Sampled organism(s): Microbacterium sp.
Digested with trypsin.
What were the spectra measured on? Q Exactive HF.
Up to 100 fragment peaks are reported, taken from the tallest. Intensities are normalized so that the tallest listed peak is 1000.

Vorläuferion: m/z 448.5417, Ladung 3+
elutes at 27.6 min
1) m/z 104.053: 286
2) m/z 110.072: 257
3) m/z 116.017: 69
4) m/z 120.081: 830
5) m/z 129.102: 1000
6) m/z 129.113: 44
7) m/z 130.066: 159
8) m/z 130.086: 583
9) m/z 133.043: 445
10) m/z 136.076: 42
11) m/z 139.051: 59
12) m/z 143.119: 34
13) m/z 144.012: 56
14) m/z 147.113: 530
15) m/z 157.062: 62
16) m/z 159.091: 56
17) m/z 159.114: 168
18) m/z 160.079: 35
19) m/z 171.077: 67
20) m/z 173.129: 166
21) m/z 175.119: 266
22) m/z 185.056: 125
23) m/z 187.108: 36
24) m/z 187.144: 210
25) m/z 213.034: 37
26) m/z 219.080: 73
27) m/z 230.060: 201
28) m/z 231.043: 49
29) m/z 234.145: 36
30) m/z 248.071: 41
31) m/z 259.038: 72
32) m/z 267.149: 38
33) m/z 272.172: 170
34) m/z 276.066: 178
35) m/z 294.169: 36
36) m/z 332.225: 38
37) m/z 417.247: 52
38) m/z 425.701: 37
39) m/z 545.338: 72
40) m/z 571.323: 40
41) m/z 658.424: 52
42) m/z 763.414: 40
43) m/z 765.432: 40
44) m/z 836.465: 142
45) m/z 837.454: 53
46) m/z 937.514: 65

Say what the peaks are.
147.11 y1+, 765.43 y6+, 836.47 y7+, 937.51 y8+, 276.07 b2+, 129.10 y1-H2O+, 130.09 y1-NH3+, 133.04 a1+, 248.07 a2+, 159.11 internal-SV-CO, 187.11 internal-SV, 104.05 M immonium, 120.08 F immonium, 129.11 R immonium

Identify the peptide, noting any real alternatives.
1. C(+57.02)DMTAFRESVK (0.99)

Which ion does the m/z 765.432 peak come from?
m/z 765.432 corresponds to y6+, i.e. the last 6 residues (FRESVK), charge 1+.

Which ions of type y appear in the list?
y1, y6, y7 and y8.

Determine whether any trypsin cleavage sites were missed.
Cleavage was missed after R7, for a total of 1.

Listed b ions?
b2.